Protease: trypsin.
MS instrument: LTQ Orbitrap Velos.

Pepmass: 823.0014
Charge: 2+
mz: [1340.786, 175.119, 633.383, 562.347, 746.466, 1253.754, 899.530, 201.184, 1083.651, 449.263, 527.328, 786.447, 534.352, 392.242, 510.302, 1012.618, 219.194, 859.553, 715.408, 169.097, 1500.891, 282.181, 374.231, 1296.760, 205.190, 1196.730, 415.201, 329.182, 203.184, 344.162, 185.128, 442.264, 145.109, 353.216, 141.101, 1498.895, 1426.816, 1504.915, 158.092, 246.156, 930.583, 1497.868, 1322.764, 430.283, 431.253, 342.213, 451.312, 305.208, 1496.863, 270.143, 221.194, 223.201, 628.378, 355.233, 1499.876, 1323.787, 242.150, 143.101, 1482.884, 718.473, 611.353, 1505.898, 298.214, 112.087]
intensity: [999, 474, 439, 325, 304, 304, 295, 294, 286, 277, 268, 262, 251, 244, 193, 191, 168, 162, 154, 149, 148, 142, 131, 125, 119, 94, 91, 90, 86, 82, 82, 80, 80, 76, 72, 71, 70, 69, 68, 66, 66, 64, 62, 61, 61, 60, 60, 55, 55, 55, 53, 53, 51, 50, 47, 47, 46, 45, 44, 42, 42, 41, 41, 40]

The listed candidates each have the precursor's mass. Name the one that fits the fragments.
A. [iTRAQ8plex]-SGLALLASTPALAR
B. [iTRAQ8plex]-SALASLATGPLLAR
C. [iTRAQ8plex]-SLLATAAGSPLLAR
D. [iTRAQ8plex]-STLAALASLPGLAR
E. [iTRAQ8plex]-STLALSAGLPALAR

A ([iTRAQ8plex]-SGLALLASTPALAR).

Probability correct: 99%
Peaks accounted for: 112.09 [imm. R-NH3], 141.10 [internal PA-CO], 158.09 [y1-NH3], 169.10 [internal PA], 175.12 [y1], 185.13 [internal LA], 242.15 [internal GLA], 246.16 [y2], 270.14 [internal TPA], 282.18 [internal PAL], 298.21 [internal LAL], 342.21 [y3-NH3], 353.22 [internal PALA], 355.23 [internal GLAL], 392.24 [b1], 430.28 [y4], 431.25 [b2-H2O], 449.26 [b2], 510.30 [y5-NH3], 527.33 [y5], 534.35 [a3], 562.35 [b3], 611.35 [y6-NH3], 628.38 [y6], 633.38 [b4], 715.41 [y7], 718.47 [a5], 746.47 [b5], 786.45 [y8], 859.55 [b6], 899.53 [y9], 930.58 [b7], 1012.62 [y10], 1083.65 [y11], 1196.73 [y12], 1253.75 [y13]